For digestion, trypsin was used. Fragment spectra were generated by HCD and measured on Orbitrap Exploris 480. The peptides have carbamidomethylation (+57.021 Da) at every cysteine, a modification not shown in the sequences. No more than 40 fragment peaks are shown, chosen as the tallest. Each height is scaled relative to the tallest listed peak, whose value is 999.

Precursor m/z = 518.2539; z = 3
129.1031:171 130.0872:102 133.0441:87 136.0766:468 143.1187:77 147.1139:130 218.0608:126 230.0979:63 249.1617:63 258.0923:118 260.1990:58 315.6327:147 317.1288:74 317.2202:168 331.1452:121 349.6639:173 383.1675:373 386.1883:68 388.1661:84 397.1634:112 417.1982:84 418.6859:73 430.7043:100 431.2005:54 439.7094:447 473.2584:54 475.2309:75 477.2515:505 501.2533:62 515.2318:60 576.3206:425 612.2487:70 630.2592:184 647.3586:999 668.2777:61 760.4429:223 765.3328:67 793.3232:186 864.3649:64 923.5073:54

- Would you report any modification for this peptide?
  No modifications to list.

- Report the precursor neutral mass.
  The m/z less the proton mass (1.00728), all multiplied by 3, is 1551.740 Da.

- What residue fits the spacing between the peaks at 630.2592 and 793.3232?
  With a residue mass of 163.0633, tyrosine (Y) matches the gap of 163.0640.

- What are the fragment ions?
  129.1031 is y1-H2O | 130.0872 is y1-NH3 | 133.0441 is immonium C(cam) | 136.0766 is immonium Y | 147.1139 is y1 | 218.0608 is int CG | 230.0979 is a2 | 258.0923 is b2 | 260.1990 is y2 | 315.6327 is b5++ | 317.1288 is int VCG | 317.2202 is y3 | 331.1452 is int AVC | 386.1883 is b3 | 388.1661 is int AVCG | 397.1634 is b6++ | 477.2515 is y4 | 515.2318 is b4 | 576.3206 is y5 | 612.2487 is b5-H2O | 630.2592 is b5 | 647.3586 is y6 | 760.4429 is y7 | 765.3328 is a6 | 793.3232 is b6 | 923.5073 is y8

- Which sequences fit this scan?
  PCKEDYLAVCGLK 0.99

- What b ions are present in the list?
  b2, b3, b4, b5 and b6.

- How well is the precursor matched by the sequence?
  The m/z calculates to 518.2548, so the error is -1.7 ppm.